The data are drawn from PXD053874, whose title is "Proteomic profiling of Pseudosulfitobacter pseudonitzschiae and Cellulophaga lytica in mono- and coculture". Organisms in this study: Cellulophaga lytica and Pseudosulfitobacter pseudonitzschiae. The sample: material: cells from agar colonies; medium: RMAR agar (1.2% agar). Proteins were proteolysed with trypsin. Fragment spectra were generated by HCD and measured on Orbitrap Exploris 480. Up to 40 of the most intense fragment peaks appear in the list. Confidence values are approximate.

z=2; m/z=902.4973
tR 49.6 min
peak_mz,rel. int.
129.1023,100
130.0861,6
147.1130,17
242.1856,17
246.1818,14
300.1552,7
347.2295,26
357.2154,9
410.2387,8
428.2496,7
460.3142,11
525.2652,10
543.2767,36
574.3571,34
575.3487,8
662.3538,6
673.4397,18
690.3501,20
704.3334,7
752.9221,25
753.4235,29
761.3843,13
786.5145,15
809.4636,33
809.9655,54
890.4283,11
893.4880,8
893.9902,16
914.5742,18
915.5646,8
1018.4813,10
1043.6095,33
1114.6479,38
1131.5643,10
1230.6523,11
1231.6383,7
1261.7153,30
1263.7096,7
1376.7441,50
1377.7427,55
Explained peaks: 147.1130 y1 +K; 246.1818 y2 +V; 347.2295 y3 +T; 460.3142 y4 +L; 574.3571 y5 +N; 786.5145 y7 +LV; 914.5742 y8 +Q; 1043.6095 y9 +E; 1114.6479 y10 +A; 1261.7153 y11 +F; 1376.7441 y12 +D; 752.9221 y13^2 +K; 809.4636 y14^2 +L; 300.1552 b3 +ADL; 428.2496 b4 +K; 543.2767 b5 +D; 690.3501 b6 +F; 761.3843 b7 +A; 890.4283 b8 +E; 1018.4813 b9 +Q; 1131.5643 b10 +L; 129.1023 y1-18; 130.0861 y1-17; 410.2387 b4-18; 525.2652 b5-18; 662.3538 a6; 893.4880 precursor-18^2; 893.9902 precursor-17^2; 242.1856 internal LK; 357.2154 internal DLK; 753.4235 y13^2 13C; 809.9655 y14^2 13C; 1377.7427 y12 13C
Call: ADLKDFAEQLVNLTVK
Probability correct: 99%
Calculated monoisotopic mass: 1802.9778 Da
Intensity explained: 92%
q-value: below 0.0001
Precursor neutral mass: 1802.980 Da